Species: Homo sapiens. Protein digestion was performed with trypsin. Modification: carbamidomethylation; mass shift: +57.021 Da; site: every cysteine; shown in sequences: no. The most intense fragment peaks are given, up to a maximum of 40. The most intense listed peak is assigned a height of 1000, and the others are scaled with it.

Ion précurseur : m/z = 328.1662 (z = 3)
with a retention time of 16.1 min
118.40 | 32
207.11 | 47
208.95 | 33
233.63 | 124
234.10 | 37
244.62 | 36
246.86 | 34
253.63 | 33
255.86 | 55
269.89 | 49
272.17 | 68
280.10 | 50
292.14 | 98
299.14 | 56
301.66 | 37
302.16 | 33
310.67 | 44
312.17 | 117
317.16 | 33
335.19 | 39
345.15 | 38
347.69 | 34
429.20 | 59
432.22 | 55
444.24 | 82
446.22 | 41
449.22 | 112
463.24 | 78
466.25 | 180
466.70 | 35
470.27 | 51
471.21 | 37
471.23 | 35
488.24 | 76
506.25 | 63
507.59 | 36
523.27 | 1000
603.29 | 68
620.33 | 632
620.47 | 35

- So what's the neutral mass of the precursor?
  (m/z − 1.00728) × 3 = 981.477 Da.

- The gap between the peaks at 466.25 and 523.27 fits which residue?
  The gap comes to 57.02. The residue that fits is glycine (G), residue mass 57.02.

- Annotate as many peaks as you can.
  y2 +PR	272.17
y4 +HG	466.25
y4++	233.63
y5 +G	523.27
y6 +P	620.33
y6++	310.67
y9++ +SFA	463.24
y3-NH3	312.17
y4-NH3	449.22
y5-NH3	506.25
y5-NH3++	253.63
y6-NH3	603.29
b4-H2O	345.15
internal PGH	292.14
internal PGHGP	446.22

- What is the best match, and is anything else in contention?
  - GSFAPGHGPR, 99%

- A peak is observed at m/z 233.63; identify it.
  m/z 233.63 represents y4++, namely the last 4 residues (HGPR), charge 2+.

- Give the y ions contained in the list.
  y2, y4, y5, y6 and y9.